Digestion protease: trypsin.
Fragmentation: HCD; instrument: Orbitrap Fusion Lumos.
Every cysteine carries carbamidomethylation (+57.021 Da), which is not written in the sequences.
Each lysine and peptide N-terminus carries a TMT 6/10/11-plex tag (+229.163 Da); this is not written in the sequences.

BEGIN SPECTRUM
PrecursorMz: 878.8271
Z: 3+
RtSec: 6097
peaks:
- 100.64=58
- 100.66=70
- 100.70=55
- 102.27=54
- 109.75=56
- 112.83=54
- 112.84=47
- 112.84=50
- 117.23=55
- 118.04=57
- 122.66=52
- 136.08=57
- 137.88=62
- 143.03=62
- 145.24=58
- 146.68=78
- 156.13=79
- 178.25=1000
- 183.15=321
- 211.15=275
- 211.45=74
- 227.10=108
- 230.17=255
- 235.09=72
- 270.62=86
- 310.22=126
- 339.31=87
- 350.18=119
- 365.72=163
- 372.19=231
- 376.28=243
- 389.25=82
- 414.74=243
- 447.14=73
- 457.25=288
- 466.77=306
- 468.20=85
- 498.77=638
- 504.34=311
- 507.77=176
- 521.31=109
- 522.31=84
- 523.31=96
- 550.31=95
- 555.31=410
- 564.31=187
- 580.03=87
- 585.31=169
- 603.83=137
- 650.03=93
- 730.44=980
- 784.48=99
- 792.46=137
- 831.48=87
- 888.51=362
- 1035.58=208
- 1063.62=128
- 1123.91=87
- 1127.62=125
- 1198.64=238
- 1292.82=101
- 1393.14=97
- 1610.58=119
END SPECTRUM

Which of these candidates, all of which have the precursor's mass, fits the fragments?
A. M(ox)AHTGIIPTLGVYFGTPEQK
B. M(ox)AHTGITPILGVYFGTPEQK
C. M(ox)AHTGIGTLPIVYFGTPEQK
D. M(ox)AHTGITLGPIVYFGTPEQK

M(ox)AHTGIGTLPIVYFGTPEQK (C). b and y ions matched in the spectrum: 10 for A, 10 for B, 14 for C and 12 for D.

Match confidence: 95%
Assigned peaks:
| m/z | ion |
|---|---|
| 376.28 | y1 |
| 504.34 | y2 |
| 730.44 | y4 |
| 365.72 | y4^2 |
| 831.48 | y5 |
| 888.51 | y6 |
| 1035.58 | y7 |
| 1198.64 | y8 |
| 585.31 | b3 |
| 372.19 | b5^2 |
| 457.25 | b7^2 |
| 507.77 | b8^2 |
| 1127.62 | b9 |
| 564.31 | b9^2 |
| 521.31 | b3-CH4SO |
| 792.46 | b6-CH4SO |
| 498.77 | b8-H2O^2 |
| 1063.62 | b9-CH4SO |
| 555.31 | b9-H2O^2 |
| 603.83 | b10-H2O^2 |
| 183.15 | internal-LP-CO |
| 211.15 | internal-LP |
| 227.10 | internal-PE |
| 310.22 | internal-PIV |
| 136.08 | Imm-Y |
| 230.17 | intact tag |